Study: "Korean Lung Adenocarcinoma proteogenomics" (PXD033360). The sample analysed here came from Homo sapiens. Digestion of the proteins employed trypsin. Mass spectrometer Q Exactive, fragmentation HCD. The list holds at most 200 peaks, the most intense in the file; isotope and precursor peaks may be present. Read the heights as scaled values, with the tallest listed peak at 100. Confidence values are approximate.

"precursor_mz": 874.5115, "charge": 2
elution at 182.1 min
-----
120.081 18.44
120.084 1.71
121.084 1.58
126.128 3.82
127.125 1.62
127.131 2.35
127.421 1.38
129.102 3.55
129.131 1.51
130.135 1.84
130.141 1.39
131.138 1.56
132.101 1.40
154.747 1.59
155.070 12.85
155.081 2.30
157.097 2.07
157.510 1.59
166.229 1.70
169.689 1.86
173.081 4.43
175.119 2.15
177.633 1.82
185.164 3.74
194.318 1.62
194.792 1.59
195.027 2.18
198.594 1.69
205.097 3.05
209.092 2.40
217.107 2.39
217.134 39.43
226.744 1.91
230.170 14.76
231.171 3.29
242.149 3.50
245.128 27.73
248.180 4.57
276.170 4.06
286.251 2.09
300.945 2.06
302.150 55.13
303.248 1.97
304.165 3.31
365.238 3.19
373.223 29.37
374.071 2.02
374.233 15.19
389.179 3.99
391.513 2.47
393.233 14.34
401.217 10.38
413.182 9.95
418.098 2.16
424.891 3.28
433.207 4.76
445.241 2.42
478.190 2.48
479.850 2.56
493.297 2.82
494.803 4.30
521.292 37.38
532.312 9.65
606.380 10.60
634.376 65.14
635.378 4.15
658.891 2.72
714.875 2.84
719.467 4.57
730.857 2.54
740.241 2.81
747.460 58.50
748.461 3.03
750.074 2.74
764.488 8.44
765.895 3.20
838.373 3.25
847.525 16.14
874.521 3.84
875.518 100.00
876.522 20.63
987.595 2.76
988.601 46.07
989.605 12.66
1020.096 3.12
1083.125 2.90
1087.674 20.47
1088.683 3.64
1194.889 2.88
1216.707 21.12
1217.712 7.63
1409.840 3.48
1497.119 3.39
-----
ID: [TMT6plex]-YQLLQLVEPFGVI
P(correct): 0.99
Also possible: nothing close
Mods: a TMT 6/10/11-plex tag on the N-terminus
Calculated mass: 1747.0123 Da
Explained intensity: 61%
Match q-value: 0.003
Species: Homo sapiens
Observed mass: 1747.008 Da
Peak annotations: 120.081 [imm. F] | 121.084 [imm. F iso1] | 126.128 [reporter ion] | 127.125 [reporter ion] | 127.131 [reporter ion] | 129.102 [internal GV-CO] | 129.131 [reporter ion] | 130.135 [reporter ion] | 130.141 [reporter ion] | 131.138 [reporter ion] | 132.101 [y1] | 157.097 [internal GV] | 205.097 [internal FG] | 217.134 [internal PF-CO] | 230.170 [whole tag] | 231.171 [whole tag iso1] | 242.149 [internal QL] | 245.128 [internal PF] | 302.150 [internal PFG] | 304.165 [internal FGV] | 365.238 [a1] | 393.233 [b1] | 401.217 [internal PFGV] | 493.297 [a2] | 521.292 [b2] | 532.312 [y5] | 606.380 [a3] | 634.376 [b3] | 635.378 [b3 iso1] | 719.467 [a4] | 747.460 [b4] | 748.461 [b4 iso1] | 988.601 [b6] | 989.605 [b6 iso1] | 1087.674 [b7] | 1088.683 [b7 iso1] | 1216.707 [b8] | 1217.712 [b8 iso1]